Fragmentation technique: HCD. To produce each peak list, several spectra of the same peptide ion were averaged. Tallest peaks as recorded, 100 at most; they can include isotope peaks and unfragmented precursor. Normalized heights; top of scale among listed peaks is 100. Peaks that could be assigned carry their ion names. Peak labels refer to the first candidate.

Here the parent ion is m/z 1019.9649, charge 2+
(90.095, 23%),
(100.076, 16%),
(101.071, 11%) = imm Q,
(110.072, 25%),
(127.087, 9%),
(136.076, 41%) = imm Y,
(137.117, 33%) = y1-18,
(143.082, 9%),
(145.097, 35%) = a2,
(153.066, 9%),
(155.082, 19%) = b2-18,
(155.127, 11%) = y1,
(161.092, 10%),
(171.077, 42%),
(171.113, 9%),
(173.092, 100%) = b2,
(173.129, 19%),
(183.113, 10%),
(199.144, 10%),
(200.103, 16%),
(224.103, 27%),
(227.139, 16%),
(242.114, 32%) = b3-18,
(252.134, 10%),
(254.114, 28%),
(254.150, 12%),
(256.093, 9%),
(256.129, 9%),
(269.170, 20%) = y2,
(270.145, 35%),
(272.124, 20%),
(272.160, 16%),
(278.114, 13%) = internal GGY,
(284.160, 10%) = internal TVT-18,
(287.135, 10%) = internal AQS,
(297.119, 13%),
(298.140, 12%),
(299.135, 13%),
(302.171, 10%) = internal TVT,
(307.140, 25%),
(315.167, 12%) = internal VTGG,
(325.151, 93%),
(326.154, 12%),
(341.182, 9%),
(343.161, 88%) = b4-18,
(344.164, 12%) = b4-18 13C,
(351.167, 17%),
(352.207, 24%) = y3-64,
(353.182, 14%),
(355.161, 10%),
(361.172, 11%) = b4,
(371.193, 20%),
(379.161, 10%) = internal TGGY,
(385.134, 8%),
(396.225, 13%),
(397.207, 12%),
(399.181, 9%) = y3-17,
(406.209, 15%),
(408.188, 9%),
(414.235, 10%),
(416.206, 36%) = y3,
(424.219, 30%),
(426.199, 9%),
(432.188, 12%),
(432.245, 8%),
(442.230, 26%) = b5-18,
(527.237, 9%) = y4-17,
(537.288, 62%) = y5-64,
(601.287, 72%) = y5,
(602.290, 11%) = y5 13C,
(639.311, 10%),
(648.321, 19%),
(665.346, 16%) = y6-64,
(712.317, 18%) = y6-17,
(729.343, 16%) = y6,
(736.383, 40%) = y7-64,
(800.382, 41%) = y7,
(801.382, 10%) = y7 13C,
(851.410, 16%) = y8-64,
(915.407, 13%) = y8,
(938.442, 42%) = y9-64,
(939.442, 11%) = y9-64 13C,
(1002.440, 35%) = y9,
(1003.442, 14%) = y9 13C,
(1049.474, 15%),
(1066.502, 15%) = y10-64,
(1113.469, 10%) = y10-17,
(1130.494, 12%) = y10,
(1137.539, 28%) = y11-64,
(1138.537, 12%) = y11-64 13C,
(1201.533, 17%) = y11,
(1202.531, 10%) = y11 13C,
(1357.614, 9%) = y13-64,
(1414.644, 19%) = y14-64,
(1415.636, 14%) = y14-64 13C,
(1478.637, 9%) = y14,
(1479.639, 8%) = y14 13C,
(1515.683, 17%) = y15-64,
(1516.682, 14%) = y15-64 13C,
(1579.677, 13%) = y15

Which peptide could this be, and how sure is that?
1) ATSTVTGGYAQSDAQGQM(ox)NK(+8) - firm

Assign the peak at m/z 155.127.
The peak at m/z 155.127 is assigned to y1, which represents the last residue (K), charge 1+.

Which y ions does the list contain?
y1, y2, y3, y5, y6, y7, y8, y9, y10, y11, y14 and y15.

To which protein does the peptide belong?
Outer membrane protein X (ompX, P0A917), residues 24 to 43.